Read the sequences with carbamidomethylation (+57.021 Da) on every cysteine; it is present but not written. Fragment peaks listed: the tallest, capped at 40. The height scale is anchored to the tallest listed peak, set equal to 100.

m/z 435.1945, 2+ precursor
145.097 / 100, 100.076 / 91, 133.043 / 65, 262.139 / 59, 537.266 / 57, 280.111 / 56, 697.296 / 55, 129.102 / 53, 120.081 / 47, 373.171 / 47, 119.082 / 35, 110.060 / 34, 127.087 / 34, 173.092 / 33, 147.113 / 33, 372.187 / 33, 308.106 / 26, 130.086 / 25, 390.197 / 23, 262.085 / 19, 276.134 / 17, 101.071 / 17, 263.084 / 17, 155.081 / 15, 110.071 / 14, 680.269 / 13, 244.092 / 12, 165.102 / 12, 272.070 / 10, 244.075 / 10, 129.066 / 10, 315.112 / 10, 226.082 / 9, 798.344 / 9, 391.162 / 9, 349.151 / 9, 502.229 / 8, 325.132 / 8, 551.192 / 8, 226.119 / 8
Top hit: ATCFQDK, probability 0.99
Modified residues: only the fixed ones
Elemental formula: C36H56N10O13S
Calculated mass: 868.3749 Da
Explained intensity: 75%
Backbone bonds with an ion: 6 of 6
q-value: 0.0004
From protein: Afamin, isoform CRA_c (Afm, A6KKF6)
Organism: Rattus norvegicus
Precursor neutral mass: 868.374 Da
Ions assigned:
- immonium Q, 101.071
- immonium F, 120.081
- y1-H2O, 129.102
- y1-NH3, 130.086
- immonium C(cam), 133.043
- a2, 145.097
- y1, 147.113
- b2-H2O, 155.081
- b2, 173.092
- int TC-H2O, 244.075
- int QD, 244.092
- int TC, 262.085
- y2, 262.139
- int FQ, 276.134
- int CF-CO, 280.111
- int CF, 308.106
- b3-H2O, 315.112
- y5 2+, 349.151
- y3-H2O, 372.187
- y3-NH3, 373.171
- y3, 390.197
- y6-NH3 2+, 391.162
- y4, 537.266
- int CFQD, 551.192
- y5-NH3, 680.269
- y5, 697.296
- y6, 798.344

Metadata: Organism of origin: Rattus norvegicus. Proteins were subjected to digestion with trypsin.